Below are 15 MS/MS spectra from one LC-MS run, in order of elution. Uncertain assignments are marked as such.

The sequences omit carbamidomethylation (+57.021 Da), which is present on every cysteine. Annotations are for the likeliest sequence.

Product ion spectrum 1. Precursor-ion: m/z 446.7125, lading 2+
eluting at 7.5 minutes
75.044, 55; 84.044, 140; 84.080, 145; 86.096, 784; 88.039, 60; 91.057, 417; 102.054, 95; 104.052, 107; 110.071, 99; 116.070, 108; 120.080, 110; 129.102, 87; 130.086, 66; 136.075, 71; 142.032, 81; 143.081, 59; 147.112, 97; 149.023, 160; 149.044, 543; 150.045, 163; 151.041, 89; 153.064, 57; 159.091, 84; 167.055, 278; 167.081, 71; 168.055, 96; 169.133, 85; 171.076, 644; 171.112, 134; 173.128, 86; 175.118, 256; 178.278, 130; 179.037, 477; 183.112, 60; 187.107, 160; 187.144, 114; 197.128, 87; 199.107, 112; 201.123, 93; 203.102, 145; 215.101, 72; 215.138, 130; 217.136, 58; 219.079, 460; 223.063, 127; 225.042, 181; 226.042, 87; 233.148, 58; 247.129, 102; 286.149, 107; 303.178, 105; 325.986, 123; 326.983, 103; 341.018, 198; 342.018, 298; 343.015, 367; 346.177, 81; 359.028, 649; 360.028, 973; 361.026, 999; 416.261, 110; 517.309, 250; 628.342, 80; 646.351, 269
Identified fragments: y1 at 175.12; y2 at 303.18; y3 at 416.26; y4 at 517.31; y5 at 646.35; y2-NH3 at 286.15; y5-H2O at 628.34; a1 at 88.04; a2 at 219.08; E-H2O immonium at 84.04; L/I immonium at 86.10; E immonium at 102.05; M immonium at 104.05
Potential peptides:
- DMETLQR (confidence 85%)
- another sequence or form (confidence 15%)

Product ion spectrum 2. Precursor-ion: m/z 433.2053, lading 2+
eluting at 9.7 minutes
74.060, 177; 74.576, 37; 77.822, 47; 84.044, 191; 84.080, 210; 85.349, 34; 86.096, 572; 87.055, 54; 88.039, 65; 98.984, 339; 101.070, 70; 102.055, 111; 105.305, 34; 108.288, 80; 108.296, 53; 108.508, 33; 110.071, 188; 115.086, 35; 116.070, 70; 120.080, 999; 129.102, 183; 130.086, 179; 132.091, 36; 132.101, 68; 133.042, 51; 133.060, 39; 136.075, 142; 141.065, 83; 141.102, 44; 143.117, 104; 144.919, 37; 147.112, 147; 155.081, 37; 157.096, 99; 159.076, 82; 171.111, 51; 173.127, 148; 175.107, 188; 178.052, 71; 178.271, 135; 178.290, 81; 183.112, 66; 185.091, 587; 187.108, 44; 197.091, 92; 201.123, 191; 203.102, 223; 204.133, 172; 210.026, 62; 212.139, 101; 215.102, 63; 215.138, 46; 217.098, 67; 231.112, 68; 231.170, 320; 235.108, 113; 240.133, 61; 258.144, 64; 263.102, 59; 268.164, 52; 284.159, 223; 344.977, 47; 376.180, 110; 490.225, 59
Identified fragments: y1 at 147.11; y2 at 204.13; b2 at 263.10; b3 at 376.18; b4 at 490.23; y1-H2O at 129.10; y1-NH3 at 130.09; y2-NH3 at 187.11; a2 at 235.11; K-NH3 immonium at 84.08; L/I immonium at 86.10; N immonium at 87.06; D immonium at 88.04; F immonium at 120.08
Potential peptides:
- FDLNGDGK (confidence 60%)
- another sequence or form (confidence 40%)

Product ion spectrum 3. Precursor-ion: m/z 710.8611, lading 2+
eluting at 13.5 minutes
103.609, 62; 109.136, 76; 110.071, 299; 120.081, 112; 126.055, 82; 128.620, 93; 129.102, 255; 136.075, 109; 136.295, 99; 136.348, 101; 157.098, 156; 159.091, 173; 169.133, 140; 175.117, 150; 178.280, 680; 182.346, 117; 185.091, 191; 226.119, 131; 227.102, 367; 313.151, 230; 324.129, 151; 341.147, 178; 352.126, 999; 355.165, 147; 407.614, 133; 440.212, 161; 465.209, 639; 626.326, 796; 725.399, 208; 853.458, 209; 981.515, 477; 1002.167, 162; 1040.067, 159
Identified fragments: y6 at 626.33; y7 at 725.40; y8 at 853.46; y9 at 981.52; b4 at 341.15; b5 at 440.21; a4 at 313.15; int. PAG at 226.12; int. PAGE at 355.17
Potential peptides:
- GGPEVQQVPAGERP (confidence 90%)

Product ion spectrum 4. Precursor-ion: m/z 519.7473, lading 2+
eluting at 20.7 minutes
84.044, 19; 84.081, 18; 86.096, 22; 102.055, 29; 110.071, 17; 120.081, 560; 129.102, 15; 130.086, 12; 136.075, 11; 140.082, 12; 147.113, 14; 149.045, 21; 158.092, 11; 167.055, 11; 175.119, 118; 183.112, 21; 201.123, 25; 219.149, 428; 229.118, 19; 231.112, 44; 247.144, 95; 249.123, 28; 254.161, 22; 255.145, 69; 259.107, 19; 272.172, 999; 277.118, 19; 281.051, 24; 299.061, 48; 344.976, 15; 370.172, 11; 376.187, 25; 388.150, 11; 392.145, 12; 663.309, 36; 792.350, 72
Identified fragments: y1 at 175.12; y2 at 272.17; y5 at 663.31; y6 at 792.35; b2 at 247.14; b3 at 376.19; y1-NH3 at 158.09; y2-H2O at 254.16; y2-NH3 at 255.15; y3-NH3 at 370.17; a2 at 219.15; int. VE-CO at 201.12; int. VE at 229.12; int. EF-CO at 249.12; int. EF-H2O at 259.11; int. EF at 277.12; int. FED at 392.15; E-H2O immonium at 84.04; E immonium at 102.06; F immonium at 120.08
Potential peptides:
- FVEFEDPR (confidence 90%)

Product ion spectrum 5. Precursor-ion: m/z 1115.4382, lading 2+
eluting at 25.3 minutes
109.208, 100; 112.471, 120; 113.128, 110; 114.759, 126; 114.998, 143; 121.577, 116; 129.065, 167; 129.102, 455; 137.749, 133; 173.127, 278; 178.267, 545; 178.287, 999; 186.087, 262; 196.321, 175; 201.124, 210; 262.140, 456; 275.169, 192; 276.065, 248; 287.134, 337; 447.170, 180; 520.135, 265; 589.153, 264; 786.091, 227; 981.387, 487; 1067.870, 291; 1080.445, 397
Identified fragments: y2 at 262.14; y8 at 981.39; y9 at 1080.45; b2 at 201.12; a2 at 173.13; int. TGQ at 287.13; int. CDED at 520.14
Potential peptides:
- VTGQCCEEWVCDEDSIKD (confidence 60%)
- another sequence or form (confidence 40%)

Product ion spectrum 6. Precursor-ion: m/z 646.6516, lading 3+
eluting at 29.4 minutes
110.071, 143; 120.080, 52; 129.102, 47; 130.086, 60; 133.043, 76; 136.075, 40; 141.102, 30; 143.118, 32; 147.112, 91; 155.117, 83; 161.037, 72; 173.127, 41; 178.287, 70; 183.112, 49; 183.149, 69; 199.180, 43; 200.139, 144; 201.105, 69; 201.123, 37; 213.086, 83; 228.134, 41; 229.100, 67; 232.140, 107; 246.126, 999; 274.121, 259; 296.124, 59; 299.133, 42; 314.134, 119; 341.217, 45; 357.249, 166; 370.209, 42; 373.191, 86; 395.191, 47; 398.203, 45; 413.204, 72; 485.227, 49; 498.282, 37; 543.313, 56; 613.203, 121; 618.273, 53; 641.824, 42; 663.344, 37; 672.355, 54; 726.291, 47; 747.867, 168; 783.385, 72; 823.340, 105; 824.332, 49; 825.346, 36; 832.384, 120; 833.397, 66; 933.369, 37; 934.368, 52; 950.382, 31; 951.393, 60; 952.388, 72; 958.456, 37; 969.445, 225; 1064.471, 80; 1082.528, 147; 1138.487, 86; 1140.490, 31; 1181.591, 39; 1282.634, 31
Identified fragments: y1 at 147.11; y3 at 357.25; y5 at 543.31; y6 at 672.36; y7 at 832.38; y8 at 969.45; y8++ at 485.23; y9 at 1082.53; y10 at 1181.59; y11 at 1282.63; y11++ at 641.82; y13++ at 747.87; y14++ at 783.39; b2 at 274.12; b3 at 373.19; y1-H2O at 129.10; y1-NH3 at 130.09; a1 at 133.04; a2 at 246.13; int. TV-CO at 173.13; int. TV-H2O at 183.11; int. TV at 201.12; int. PD at 213.09; int. PDT-H2O at 296.12; int. PDT at 314.13; int. PDTV at 413.20; int. PDTVIH at 663.34; H immonium at 110.07
Potential peptides:
- CIVAPDTVIHCEGEPIK (confidence 99%)

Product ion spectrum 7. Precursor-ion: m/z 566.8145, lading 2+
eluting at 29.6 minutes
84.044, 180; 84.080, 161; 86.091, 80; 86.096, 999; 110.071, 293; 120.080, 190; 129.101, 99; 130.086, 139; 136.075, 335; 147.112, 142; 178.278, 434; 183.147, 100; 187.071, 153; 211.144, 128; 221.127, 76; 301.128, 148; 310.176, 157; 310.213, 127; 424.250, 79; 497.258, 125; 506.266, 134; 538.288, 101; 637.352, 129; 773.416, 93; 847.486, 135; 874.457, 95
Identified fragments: y1 at 147.11; y2 at 310.18; y4 at 538.29; y5 at 637.35; y7 at 847.49; y7++ at 424.25; b2 at 187.07; y1-H2O at 129.10; y1-NH3 at 130.09; int. PL-CO at 183.15; int. PL at 211.14; int. VPL at 310.21; E-H2O immonium at 84.04; K-NH3 immonium at 84.08; L/I immonium at 86.10; Y immonium at 136.08
Potential peptides:
- ADVPLVVEYK (confidence 99%)

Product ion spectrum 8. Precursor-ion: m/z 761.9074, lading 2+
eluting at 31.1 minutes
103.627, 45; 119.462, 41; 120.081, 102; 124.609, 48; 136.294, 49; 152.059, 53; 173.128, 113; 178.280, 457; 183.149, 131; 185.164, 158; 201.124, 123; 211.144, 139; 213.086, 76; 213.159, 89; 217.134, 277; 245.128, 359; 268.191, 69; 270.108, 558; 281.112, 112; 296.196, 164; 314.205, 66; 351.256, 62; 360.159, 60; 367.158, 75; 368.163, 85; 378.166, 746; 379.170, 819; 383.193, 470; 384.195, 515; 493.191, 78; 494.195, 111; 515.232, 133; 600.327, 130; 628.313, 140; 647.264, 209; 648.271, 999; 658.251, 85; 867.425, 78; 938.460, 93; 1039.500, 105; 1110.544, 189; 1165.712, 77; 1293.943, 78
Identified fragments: y7 at 867.43; y8 at 938.46; y9 at 1039.50; y10 at 1110.54; b2 at 213.16; b3 at 314.21; b3-H2O at 296.20; a2 at 185.16
Potential peptides:
- VITVATAETEGYLR (confidence 85%)
- another sequence or form (confidence 15%)

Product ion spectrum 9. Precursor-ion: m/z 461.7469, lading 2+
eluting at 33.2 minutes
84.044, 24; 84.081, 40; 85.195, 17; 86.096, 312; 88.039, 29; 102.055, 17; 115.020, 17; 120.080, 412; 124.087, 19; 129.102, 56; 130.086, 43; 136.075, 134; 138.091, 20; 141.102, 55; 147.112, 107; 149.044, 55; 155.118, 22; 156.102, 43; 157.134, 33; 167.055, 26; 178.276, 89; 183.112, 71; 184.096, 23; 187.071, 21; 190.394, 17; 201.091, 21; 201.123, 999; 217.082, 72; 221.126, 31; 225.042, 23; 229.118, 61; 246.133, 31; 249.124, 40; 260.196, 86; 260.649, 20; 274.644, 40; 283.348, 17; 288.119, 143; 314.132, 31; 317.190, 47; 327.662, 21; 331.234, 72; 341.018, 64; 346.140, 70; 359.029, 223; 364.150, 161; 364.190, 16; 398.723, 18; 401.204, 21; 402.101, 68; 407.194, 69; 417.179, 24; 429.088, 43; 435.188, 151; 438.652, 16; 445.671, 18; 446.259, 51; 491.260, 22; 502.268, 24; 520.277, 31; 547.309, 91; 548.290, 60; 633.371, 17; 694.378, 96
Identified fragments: y1 at 147.11; y2 at 260.20; y3 at 331.23; y4 at 446.26; y5 at 547.31; y6 at 694.38; b2 at 229.12; y1-H2O at 129.10; y1-NH3 at 130.09; a1 at 88.04; a2 at 201.12; int. DA at 187.07; int. TD at 217.08; int. FT-CO at 221.13; int. FT at 249.12; int. TDA at 288.12; int. FTD-H2O at 346.14; int. FTD at 364.15; int. TDAI at 401.20; int. FTDA at 435.19; K-NH3 immonium at 84.08; L/I immonium at 86.10; F immonium at 120.08
Potential peptides:
- DLFTDAIK (confidence 99%)

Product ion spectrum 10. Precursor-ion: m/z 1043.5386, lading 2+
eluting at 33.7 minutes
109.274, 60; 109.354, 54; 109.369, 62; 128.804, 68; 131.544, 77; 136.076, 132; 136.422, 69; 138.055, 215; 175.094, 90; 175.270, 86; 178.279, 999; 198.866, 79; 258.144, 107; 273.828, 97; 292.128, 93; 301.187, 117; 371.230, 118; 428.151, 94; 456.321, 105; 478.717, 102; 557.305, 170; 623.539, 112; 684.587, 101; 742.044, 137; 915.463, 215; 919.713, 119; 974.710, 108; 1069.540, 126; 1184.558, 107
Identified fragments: y3 at 301.19; y6 at 557.31; y10 at 915.46; y12 at 1069.54; b4 at 371.23; int. ISG at 258.14; Y immonium at 136.08
Potential peptides:
- IISGLYQGAGGPGPGGFGAQGPK (confidence 60%)
- another sequence or form (confidence 40%)

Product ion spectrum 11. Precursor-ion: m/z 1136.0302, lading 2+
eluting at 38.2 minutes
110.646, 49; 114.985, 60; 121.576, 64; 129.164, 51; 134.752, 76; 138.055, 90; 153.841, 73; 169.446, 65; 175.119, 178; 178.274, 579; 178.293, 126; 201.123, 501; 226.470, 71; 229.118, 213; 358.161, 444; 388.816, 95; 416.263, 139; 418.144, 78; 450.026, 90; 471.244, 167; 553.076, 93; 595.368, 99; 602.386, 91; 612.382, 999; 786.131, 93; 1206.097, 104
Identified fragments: y1 at 175.12; y3 at 416.26; y5 at 612.38; b2 at 229.12; b3 at 358.16; b4 at 471.24; a2 at 201.12
Potential peptides:
- N[Deamidated]IELICQENEGENDPVLQR (confidence 90%)

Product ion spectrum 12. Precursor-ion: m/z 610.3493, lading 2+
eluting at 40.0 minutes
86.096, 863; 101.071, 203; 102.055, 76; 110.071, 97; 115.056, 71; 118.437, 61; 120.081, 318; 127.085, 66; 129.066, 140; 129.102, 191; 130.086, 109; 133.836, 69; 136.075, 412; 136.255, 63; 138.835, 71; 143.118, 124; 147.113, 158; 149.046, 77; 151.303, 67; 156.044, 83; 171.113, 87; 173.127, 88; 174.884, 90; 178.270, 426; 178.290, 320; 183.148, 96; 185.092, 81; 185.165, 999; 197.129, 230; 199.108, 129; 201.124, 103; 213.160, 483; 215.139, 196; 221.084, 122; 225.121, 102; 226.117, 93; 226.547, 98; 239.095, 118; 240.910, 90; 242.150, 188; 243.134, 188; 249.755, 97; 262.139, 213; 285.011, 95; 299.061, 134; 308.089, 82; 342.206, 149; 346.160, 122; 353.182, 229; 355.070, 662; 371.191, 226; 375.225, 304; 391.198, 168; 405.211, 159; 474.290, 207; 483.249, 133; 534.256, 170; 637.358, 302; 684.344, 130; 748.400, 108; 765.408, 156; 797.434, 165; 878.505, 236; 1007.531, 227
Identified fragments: y1 at 147.11; y2 at 262.14; y3 at 375.23; y4 at 474.29; y5 at 637.36; y6 at 765.41; y7 at 878.51; y8 at 1007.53; b2 at 213.16; b3 at 342.21; y1-H2O at 129.10; y1-NH3 at 130.09; y6-NH3 at 748.40; a2 at 185.17; int. LE-CO at 215.14; int. LE-H2O at 225.12; int. LQ at 242.15; int. LE at 243.13; int. ELQ-H2O at 353.18; int. ELQ at 371.19; int. QYV at 391.20; int. LQY at 405.21; int. ELQY at 534.26; L/I immonium at 86.10; Q immonium at 101.07; E immonium at 102.06; Y immonium at 136.08
Potential peptides:
- VLELQYVLDK (confidence 99%)

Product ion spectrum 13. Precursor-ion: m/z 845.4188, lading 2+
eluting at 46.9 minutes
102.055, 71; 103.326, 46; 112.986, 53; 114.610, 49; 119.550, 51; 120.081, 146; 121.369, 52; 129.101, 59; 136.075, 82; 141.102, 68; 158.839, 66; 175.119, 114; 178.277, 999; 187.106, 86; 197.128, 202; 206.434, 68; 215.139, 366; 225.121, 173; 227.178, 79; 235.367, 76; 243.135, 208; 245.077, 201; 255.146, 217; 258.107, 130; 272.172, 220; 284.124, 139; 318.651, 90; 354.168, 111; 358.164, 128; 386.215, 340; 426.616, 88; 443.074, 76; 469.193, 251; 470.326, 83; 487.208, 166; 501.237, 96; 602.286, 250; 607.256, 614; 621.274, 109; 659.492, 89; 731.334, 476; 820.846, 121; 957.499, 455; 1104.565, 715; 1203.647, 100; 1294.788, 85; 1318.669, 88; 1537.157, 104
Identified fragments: y1 at 175.12; y2 at 272.17; y3 at 386.22; y4 at 501.24; y5 at 602.29; y6 at 731.33; y8 at 957.50; y9 at 1104.57; y10 at 1203.65; y11 at 1318.67; b2 at 243.14; b4 at 487.21; y2-NH3 at 255.15; b2-H2O at 225.12; b3-H2O at 354.17; b4-H2O at 469.19; a1 at 102.06; a2 at 215.14; int. LL at 227.18; int. ED at 245.08; int. LED at 358.16; F immonium at 120.08
Potential peptides:
- ELEDVFLLETDNPR (confidence 99%)

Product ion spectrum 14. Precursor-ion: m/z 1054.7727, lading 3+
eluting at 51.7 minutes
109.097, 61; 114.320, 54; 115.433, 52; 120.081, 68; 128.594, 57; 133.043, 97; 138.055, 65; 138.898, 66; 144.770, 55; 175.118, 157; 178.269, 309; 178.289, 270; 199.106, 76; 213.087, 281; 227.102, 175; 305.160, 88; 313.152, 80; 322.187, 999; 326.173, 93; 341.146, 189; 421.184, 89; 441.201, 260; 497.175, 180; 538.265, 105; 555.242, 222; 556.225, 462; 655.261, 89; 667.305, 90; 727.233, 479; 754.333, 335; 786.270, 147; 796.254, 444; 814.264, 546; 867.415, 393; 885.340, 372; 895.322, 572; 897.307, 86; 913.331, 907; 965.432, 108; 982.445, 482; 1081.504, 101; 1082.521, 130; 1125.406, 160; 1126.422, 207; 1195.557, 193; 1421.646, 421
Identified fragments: y1 at 175.12; y2 at 322.19; y4 at 538.27; y5 at 667.31; y6 at 754.33; y7 at 867.42; y8 at 982.45; y9 at 1081.50; y10 at 1195.56; y12 at 1421.65; b6 at 727.23; b7 at 814.26; b8 at 913.33; b10 at 1125.41; y2-NH3 at 305.16; y8-NH3 at 965.43; b7-H2O at 796.25; b8-H2O at 895.32; a7 at 786.27; a8 at 885.34; int. PE-CO at 199.11; int. PD at 213.09; int. PE at 227.10; int. PDI at 326.17; int. PEN at 341.15; int. PDID at 441.20; int. PENVD at 555.24; int. PDIDD at 556.23; F immonium at 120.08; C(cam) immonium at 133.04
Potential peptides:
- D[Dehydrated]DFDHDSVPDIDDICPENVDISETDFR (confidence 20%)
- DD[Dehydrated]FDHDSVPDIDDICPENVDISETDFR (confidence 20%)
- DDFD[Dehydrated]HDSVPDIDDICPENVDISETDFR (confidence 20%)
- DDFDHD[Dehydrated]SVPDIDDICPENVDISETDFR (confidence 20%)
The doubt is over which residue is modified.

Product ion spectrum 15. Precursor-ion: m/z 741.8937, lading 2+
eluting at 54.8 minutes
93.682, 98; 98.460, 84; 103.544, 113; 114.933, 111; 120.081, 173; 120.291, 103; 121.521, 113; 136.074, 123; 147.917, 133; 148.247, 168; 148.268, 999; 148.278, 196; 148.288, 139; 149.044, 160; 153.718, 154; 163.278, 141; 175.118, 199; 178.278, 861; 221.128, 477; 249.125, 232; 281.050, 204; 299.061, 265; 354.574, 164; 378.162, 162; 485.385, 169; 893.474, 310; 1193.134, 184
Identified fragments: y1 at 175.12; y7 at 893.47; b2 at 249.13; b3 at 378.16; a2 at 221.13; F immonium at 120.08; Y immonium at 136.07
Potential peptides:
- TFELVYEELLAR (confidence 65%)
- another sequence or form (confidence 35%)

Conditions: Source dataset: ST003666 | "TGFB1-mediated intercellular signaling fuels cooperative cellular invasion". The sample is from Homo sapiens. Conditions of this sample: material: conditioned medium; strain: leader subpopulation. Peptides were produced with trypsin as the protease. Instrument: Thermo Orbitrap Fusion Lumos Tribrid, HCD.